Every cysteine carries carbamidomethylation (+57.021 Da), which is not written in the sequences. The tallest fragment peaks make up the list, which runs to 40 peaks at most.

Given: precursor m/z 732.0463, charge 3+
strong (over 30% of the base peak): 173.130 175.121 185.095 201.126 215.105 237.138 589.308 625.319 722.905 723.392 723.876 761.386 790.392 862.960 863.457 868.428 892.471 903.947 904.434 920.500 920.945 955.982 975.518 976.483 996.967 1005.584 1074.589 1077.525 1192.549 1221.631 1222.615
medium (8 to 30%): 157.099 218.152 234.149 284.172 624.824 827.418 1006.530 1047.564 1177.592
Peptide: SPVADAAGWVDVDKETLQHR
Confidence in the match: 0.45
Measured neutral mass: 2193.117 Da
Annotated peaks:
a2: 157.099
y1: 175.121
b2: 185.095
y14^2+: 827.418
y17^2+: 955.982
y10-18: 1222.615

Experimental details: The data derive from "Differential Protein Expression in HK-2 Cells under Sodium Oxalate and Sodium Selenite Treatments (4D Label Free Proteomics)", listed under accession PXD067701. The sample was obtained from Homo sapiens. Recorded for this sample: strain: HK-2; material: cells. Enzyme: trypsin. Spectra from Q Exactive, fragmentation method HCD.